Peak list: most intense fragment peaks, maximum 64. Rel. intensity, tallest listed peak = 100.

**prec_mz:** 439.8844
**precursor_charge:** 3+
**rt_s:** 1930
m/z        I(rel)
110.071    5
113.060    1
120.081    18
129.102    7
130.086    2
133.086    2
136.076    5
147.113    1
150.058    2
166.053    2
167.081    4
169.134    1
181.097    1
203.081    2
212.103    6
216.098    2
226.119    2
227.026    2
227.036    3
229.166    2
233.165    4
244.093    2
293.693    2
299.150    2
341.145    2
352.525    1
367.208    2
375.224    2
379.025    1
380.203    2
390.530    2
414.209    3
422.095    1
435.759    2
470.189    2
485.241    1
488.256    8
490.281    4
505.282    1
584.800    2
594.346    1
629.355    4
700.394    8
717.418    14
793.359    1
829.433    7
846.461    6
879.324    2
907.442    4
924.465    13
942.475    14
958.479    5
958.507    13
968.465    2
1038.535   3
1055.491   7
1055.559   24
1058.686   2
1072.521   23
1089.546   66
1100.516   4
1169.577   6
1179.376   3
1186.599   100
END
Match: MPNEEARARIM
Match probability: 0.99
Formula: C53H92N18O17S2
Monoisotopic mass: 1316.6329 Da
Explained intensity: 59%
Bonds covered: 7 of 10
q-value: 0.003
Source protein: 26S proteasome regulatory subunit 6A (PSMC3, P17980)
Order not fixed by the main ion series: A6-R7, A8-I10
Marked peaks: 150.058 y1; 212.103 PN internal; 216.098 NE-CO internal; 244.093 NE internal; 341.145 PNE internal; 470.189 PNEE internal; 488.256 y8^2; 490.281 y4; 584.800 b10^2; 629.355 y5-NH3; 700.394 y6-NH3; 717.418 y6; 829.433 y7-NH3; 846.461 y7; 958.479 y8-NH3; 1072.521 y9-NH3; 1089.546 y9; 1169.577 y10-NH3; 1186.599 y10

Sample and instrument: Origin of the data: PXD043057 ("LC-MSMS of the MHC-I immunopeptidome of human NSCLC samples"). The sample is from Homo sapiens. Sample details: material: lung tumor tissue; clinical group: non-small cell lung carcinoma; extract: MHC class I immunoprecipitation (W6/32), eluted peptides. The spectra come from peptides that were not subjected to protease digestion. Instrument of acquisition: orbitrap.